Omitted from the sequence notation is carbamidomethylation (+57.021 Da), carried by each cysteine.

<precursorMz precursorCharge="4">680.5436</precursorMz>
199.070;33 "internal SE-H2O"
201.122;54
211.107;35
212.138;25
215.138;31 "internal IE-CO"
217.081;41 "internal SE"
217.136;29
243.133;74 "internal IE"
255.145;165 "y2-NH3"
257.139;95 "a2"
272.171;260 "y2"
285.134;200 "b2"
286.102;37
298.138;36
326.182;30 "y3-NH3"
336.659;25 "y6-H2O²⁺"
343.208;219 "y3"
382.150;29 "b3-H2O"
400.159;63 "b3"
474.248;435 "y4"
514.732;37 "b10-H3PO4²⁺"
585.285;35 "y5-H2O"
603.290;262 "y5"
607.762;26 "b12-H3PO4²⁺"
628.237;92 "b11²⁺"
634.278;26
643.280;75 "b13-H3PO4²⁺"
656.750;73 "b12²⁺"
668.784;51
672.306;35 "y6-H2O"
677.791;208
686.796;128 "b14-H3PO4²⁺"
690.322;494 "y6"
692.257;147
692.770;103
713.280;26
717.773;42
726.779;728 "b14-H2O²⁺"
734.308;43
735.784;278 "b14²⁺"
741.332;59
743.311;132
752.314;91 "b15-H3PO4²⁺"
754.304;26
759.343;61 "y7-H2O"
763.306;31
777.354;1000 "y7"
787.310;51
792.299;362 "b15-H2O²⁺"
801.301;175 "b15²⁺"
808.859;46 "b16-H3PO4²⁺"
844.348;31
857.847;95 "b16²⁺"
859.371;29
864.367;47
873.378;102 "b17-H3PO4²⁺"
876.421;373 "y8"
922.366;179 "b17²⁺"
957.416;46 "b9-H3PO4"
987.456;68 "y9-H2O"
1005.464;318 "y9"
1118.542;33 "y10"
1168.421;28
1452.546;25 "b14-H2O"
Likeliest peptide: HFDS[+79.9663]TGRSSAEGASMIEVSSEMAPR
Confidence: about even, 40%
Alternative assignments: HFDSTGRSS[+79.9663]AEGASMIEVSSEMAPR (less likely, 25%); HFDSTGRS[+79.9663]SAEGASMIEVSSEMAPR (less likely, 25%); HFDST[+79.9663]GRSSAEGASMIEVSSEMAPR (less likely, 10%)

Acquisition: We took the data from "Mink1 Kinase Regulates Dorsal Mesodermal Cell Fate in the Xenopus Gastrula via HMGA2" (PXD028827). The sample was obtained from Xenopus tropicalis. Experimental condition: material: whole embryo lysate, soluble fraction; genotype: mink1 crispant; treatment: Cas9 with mink1 sgRNA injection; time: stage 11.5. Mass spectrometer: LTQ Orbitrap Elite.